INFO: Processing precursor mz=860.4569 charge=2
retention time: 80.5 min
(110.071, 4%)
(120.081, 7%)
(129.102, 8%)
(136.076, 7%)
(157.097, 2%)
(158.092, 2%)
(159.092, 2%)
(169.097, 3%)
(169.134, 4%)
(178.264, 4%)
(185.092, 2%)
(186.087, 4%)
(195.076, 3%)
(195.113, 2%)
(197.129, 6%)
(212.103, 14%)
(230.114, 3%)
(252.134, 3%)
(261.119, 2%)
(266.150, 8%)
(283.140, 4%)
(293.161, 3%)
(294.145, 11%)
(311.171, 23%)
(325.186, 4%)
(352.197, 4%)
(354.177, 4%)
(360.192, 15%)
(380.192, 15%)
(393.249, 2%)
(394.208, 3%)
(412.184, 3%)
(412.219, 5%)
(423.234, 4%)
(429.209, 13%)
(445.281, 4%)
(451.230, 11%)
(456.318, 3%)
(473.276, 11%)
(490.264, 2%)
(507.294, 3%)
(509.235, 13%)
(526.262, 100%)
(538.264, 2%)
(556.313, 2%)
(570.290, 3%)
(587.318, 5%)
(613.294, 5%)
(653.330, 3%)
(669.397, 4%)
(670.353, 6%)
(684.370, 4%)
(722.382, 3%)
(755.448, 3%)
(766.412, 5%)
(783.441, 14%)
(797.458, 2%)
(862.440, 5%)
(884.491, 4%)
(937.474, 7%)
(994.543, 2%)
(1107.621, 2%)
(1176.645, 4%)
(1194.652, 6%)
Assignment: NPVPVYIPNLSPPANAG (0.99)
Calculated mass: 1718.8992 Da
Precursor mass error: +0.0 ppm
Cleavages seen: 10 of 16
Organism: Homo sapiens
Order not shown by the fragments: N1-P2, P4-V5, P8-N9, P13-A14, N15-G17
Fragment assignments: 136.076 is imm(Y), 157.097 is internal-SP-CO, 158.092 is internal-AN-CO, 169.097 is internal-PA, 169.134 is internal-PV-CO, 185.092 is internal-SP, 186.087 is internal-AN, 195.076 is b2-NH3, 195.113 is internal-PP, 197.129 is internal-PV, 212.103 is b2, 261.119 is y3, 266.150 is internal-PPA, 283.140 is internal-PAN, 293.161 is b3-H2O, 294.145 is b3-NH3, 311.171 is b3, 325.186 is internal-IPN, 354.177 is internal-PANA, 360.192 is internal-PVY, 380.192 is internal-PPAN, 393.249 is internal-PVPV, 412.184 is y5-NH3, 412.219 is internal-PNLS, 429.209 is y5, 451.230 is internal-PPANA, 473.276 is internal-PVYI, 490.264 is b5-NH3, 507.294 is b5, 509.235 is y6-NH3, 526.262 is y6, 556.313 is internal-PVPVY, 613.294 is y7, 653.330 is b6-NH3, 669.397 is internal-PVPVYI, 670.353 is b6, 684.370 is internal-PVYIPN, 755.448 is a7, 766.412 is b7-NH3, 783.441 is b7, 937.474 is y10, 994.543 is b9, 1107.621 is b10, 1176.645 is b11-H2O, 1194.652 is b11

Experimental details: In terms of species, the sample is from Homo sapiens. Recorded for this sample: material: brain tumor tissue; clinical group: medulloblastoma; extract: HLA class II immunoprecipitation (Tü39 and L243). Undigested sample; no protease applied. Mass spectrometer: Orbitrap Fusion Lumos. Fragmentation method: HCD.